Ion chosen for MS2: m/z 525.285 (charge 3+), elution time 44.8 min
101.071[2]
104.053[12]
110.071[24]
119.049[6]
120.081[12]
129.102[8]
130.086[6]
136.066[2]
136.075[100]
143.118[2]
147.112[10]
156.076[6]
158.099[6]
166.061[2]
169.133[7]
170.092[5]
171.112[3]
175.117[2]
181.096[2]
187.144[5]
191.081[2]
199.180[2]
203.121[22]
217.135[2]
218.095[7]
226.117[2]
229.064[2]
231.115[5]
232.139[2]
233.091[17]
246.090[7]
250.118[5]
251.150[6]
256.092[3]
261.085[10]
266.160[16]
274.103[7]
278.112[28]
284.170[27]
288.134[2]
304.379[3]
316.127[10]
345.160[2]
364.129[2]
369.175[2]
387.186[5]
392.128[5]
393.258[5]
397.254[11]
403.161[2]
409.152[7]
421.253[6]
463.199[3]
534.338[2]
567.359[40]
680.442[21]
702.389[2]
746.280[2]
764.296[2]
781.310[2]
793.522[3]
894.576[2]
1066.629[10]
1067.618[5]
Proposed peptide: YNMVGDTLIGIIHK
Confidence: 95%
Mods: none; Explained intensity: 78%; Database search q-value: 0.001; Precursor neutral mass: 1572.833 Da
Fragment annotation: imm. M (104.053), imm. H (110.071), y1-H2O (129.102), y1-NH3 (130.086), imm. Y (136.075), internal IG-CO (143.118), y1 (147.112), internal IG (171.112), internal MV-CO (203.121), internal NM-CO (218.095), internal MV (231.115), internal NM (246.090), a2 (250.118), internal IH (251.150), internal GDT-H2O (256.092), b2-NH3 (261.085), y2-H2O (266.160), internal GDT (274.103), b2 (278.112), y2 (284.170), internal MVG (288.134), internal NMV (345.160), internal GDTL (387.186), b3-NH3 (392.128), y3 (397.254), internal MVGD (403.161), b3 (409.152), internal GIIH (421.253), y5 (567.359), y6 (680.442), b7 (781.310), y7 (793.522), y8 (894.576), y10 (1066.629)

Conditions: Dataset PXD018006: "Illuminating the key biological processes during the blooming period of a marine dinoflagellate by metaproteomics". Organism of origin: Prorocentrum donghaiense. The sample: material: cells (field phytoplankton); setting: coastal sea, dinoflagellate bloom area; extract: tryptic peptides, high-pH reversed-phase fraction. Digestion of the proteins employed trypsin. Mass spectrometer Q Exactive HF, fragmentation HCD.